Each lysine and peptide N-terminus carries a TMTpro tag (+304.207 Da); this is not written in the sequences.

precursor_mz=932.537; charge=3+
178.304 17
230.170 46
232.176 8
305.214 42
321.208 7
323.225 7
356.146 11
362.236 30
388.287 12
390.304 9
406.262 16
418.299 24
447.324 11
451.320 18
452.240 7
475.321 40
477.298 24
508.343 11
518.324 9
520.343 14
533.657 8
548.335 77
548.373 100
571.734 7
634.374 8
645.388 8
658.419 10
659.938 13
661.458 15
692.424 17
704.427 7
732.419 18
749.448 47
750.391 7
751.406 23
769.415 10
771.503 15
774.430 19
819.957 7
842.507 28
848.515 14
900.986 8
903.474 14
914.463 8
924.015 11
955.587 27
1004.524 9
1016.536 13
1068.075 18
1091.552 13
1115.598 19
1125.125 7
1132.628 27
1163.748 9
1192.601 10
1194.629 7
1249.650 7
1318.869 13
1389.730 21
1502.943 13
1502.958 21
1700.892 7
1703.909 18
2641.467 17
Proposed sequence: TAAPEETSTTPSPQKIPK
Confidence: secure
Modified residues: only the fixed ones
Matched intensity: 47%
Protein: Nascent polypeptide-associated complex subunit alpha, muscle-specific form (Naca, P70670)
Neutral mass: 2794.589 Da
Labelled peaks: 451.320 (y(1)) | 548.373 (y(2)) | 661.458 (y(3)) | 1318.869 (y(6)) | 659.938 (y(6)^2) | 1502.958 (y(8)) | 406.262 (b(1)) | 477.298 (b(2)) | 548.335 (b(3)) | 645.388 (b(4)) | 774.430 (b(5)) | 903.474 (b(6)) | 1004.524 (b(7)) | 1091.552 (b(8)) | 1192.601 (b(9)) | 1068.075 (b(15)^2) | 520.343 (a(3)) | 356.146 (internal-PEE) | 658.419 (internal-PQK) | 771.503 (internal-PQKI) | 842.507 (internal-PSPQK) | 955.587 (internal-PSPQKI) | 305.214 (tag ion)

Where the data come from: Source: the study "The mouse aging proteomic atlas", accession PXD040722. Species: Mus musculus. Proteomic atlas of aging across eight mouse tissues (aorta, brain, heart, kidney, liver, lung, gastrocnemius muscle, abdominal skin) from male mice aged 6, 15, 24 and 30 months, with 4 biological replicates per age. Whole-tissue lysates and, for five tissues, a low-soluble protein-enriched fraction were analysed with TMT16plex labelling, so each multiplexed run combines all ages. Tissue pulverised in liquid nitrogen; whole-tissue lysate in Laemmli buffer or low-soluble fraction after SDS/water washes; S-Trap trypsin digestion, TMT16plex labelling, high-pH RP fractionation; nano-LC C18 on Orbitrap Fusion Lumos, positive DDA. The sample: strain: C57BL/6J; genotype: wild type; mixed in run: ages 6, 15, 24 and 30 months. Protease: trypsin. The peptides were measured on Orbitrap Fusion Lumos.